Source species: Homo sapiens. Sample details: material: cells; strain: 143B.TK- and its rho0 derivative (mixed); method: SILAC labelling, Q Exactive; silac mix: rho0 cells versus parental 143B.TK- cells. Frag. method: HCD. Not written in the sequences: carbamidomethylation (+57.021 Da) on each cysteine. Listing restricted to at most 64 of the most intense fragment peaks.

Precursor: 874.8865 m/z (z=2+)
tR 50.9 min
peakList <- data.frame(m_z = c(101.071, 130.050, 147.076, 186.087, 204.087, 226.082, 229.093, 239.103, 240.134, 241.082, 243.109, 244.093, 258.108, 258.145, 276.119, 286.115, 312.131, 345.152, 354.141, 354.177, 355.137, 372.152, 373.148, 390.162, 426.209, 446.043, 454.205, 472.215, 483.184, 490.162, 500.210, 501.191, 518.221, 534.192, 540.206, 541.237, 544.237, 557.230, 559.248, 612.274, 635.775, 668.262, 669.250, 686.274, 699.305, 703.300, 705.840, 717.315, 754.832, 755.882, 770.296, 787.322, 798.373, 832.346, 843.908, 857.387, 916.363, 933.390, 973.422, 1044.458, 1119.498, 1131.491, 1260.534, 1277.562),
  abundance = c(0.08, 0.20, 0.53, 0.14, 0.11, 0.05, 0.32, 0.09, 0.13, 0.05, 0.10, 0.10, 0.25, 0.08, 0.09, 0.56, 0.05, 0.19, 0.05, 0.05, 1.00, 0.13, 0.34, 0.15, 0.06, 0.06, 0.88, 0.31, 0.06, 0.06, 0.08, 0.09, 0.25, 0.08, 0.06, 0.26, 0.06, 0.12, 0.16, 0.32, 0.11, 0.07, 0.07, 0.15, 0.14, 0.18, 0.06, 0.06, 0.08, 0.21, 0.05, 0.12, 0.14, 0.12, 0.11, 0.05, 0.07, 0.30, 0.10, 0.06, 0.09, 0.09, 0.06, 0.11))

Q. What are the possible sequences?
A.
1. [+43.0058]-GQGSVSASVTEGQQNEQ (prob. 0.99)

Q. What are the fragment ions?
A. 147.08 is y(1) | 276.12 is y(2) | 390.16 is y(3) | 518.22 is y(4) | 703.30 is y(6) | 832.35 is y(7) | 933.39 is y(8) | 1119.50 is y(10) | 1277.56 is y(12) | 229.09 is b(2) | 286.12 is b(3) | 373.15 is b(4) | 472.22 is b(5) | 559.25 is b(6) | 717.32 is b(8) | 130.05 is y(1)-NH3 | 258.11 is y(2)-H2O | 372.15 is y(3)-H2O | 500.21 is y(4)-H2O | 501.19 is y(4)-NH3 | 686.27 is y(6)-NH3 | 916.36 is y(8)-NH3 | 1260.53 is y(12)-NH3 | 355.14 is b(4)-H2O | 454.21 is b(5)-H2O | 541.24 is b(6)-H2O | 612.27 is b(7)-H2O | 699.31 is b(8)-H2O | 798.37 is b(9)-H2O | 345.15 is a(4) | 186.09 is internal QG | 226.08 is internal NE-H2O | 240.13 is internal VSA-H2O | 243.11 is internal QN | 244.09 is internal NE | 258.15 is internal VSA | 101.07 is imm(Q)

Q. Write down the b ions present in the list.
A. b2, b3, b4, b5, b6 and b8.

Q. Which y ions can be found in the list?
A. y1, y2, y3, y4, y6, y7, y8, y10 and y12.

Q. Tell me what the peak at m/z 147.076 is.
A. What appears at m/z 147.076 is y(1), namely the last residue (Q), charge 1+.